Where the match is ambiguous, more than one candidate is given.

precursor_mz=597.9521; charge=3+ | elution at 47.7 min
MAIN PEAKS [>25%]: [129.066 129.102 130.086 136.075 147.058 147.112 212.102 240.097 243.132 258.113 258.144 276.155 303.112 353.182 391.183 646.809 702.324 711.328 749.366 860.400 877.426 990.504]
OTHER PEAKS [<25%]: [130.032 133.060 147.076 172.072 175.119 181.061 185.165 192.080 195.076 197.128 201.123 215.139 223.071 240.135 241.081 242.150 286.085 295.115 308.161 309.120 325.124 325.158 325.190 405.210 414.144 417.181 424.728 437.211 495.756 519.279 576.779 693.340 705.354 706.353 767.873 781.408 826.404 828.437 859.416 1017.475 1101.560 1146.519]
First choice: EQLEC(pam)QLQTEKDEK
Assignment confidence: moderate
Precursor neutral mass: 1790.834 Da
Fragment assignments: 129.102 y1-18, 130.086 y1-17, 147.112 y1, 215.139 int(LE-28), 240.097 b2-18, 241.081 b2-17, 242.150 int(QL), 243.132 int(LE), 258.113 b2, 258.144 y2-18, 276.155 y2, 303.112 int(C(pam)Q), 353.182 b3-18, 391.183 y3, 417.181 int(LEC(pam)), 495.756 y8^2+, 519.279 y4, 646.809 y10^2+, 702.324 y11-18^2+, 711.328 y11^2+, 749.366 y6, 767.873 y12^2+, 859.416 y7-18, 860.400 y7-17, 877.426 y7, 990.504 y8, 1101.560 y9-17

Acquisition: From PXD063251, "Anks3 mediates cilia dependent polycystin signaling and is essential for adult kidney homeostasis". The analysed material came from Mus musculus. Sample details: strain: Pkd1 flox/flox; Pax8rtTA; TetOCre; material: primary kidney cell culture; extract: anti-Anks3 immunoprecipitate, 75 kDa gel band. The proteins were cleaved with trypsin. Source instrument: Q Exactive Plus.